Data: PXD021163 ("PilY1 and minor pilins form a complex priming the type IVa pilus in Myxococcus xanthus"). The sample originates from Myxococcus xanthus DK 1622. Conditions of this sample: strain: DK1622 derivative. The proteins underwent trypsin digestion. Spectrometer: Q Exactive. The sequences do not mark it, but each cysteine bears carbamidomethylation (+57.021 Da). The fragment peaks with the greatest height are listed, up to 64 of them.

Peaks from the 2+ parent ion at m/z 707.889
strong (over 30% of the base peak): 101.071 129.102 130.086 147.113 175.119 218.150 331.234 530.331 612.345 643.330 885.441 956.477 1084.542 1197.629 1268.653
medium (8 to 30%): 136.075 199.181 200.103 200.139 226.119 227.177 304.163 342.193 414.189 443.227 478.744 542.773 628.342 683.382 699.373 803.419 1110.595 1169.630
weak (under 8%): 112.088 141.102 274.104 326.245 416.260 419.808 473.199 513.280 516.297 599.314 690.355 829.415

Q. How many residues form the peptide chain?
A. A total of 13 residues.

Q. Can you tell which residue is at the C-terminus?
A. Residue: lysine (K).

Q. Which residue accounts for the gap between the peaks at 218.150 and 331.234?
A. Difference 113.084, in line with leucine or isoleucine (L/I) (residue mass 113.084).

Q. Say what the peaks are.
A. 147.113 = y1 +K | 218.150 = y2 +A | 331.234 = y3 +L | 530.331 = y5 +AQ | 803.419 = y8 +ASD | 513.280 = b4 | 612.345 = b5 +V | 683.382 = b6 +A | 342.193 = b6++ | 885.441 = b8 +SD | 443.227 = b8++ | 956.477 = b9 +A | 478.744 = b9++ | 1084.542 = b10 +Q | 542.773 = b10++ | 1197.629 = b11 +L | 599.314 = b11++ | 1268.653 = b12 +A | 129.102 = y1-H2O | 130.086 = y1-NH3 | 200.139 = y2-H2O | 1169.630 = a11 | 699.373 = precursor-NH3++ | 200.103 = int(AQ) | 274.104 = int(ASD) | 101.071 = immonium Q | 112.088 = immonium R-NH3

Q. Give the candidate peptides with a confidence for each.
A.
* RENIVASDAQLAK, 99%

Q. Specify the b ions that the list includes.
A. b4, b5, b6, b8, b9, b10, b11 and b12.

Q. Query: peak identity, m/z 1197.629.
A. Peak at m/z 1197.629, assigned b11: the first 11 residues (RENIVASDAQL), charge 1+.

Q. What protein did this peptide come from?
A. Octanoyltransferase (lipB, Q9X6X4), residues 54 to 66.

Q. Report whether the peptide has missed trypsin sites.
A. Missed cleavages: 1; C-terminal to R1.